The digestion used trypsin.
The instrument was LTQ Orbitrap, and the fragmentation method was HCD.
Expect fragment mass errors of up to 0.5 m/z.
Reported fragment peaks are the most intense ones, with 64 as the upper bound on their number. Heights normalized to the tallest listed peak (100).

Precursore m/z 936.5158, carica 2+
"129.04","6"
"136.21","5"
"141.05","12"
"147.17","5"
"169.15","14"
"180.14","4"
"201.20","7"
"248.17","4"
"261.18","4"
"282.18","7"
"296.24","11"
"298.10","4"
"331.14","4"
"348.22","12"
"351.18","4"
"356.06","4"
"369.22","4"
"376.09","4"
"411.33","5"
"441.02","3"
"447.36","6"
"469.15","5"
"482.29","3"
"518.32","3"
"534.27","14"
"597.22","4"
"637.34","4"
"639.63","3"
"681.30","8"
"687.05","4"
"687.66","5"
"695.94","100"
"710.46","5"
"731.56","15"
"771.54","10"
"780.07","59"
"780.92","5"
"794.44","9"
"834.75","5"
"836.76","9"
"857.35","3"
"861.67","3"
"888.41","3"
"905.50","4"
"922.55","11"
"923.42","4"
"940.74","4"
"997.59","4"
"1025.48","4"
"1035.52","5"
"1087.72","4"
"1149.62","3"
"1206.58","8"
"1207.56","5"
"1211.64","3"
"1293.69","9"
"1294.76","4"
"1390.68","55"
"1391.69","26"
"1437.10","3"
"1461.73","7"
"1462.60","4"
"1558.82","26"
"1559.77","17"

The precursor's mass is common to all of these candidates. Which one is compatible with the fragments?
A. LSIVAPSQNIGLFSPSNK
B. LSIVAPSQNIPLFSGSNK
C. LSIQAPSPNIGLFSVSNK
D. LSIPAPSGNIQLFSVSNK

The answer is D. For the b and y ions, the match counts are 7 for A, 8 for B, 12 for C and 23 for D.

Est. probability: 99%
Peak assignments:
129.04,y1-H2O
147.17,y1
201.20,b2
261.18,y2
296.24,b3-H2O
331.14,y3-NH3
348.22,y3
411.33,b4
447.36,y4
482.29,b5
518.32,y9²⁺
534.27,y5
681.30,y6
695.94,y13²⁺
731.56,y14²⁺
780.07,y15²⁺
794.44,y7
836.76,y16²⁺
905.50,y8-NH3
922.55,y8
923.42,y8 isotope
1035.52,y9
1149.62,y10
1206.58,y11
1207.56,y11 isotope
1293.69,y12
1294.76,y12 isotope
1390.68,y13
1391.69,y13 isotope
1461.73,y14
1462.60,y14 isotope
1558.82,y15
1559.77,y15 isotope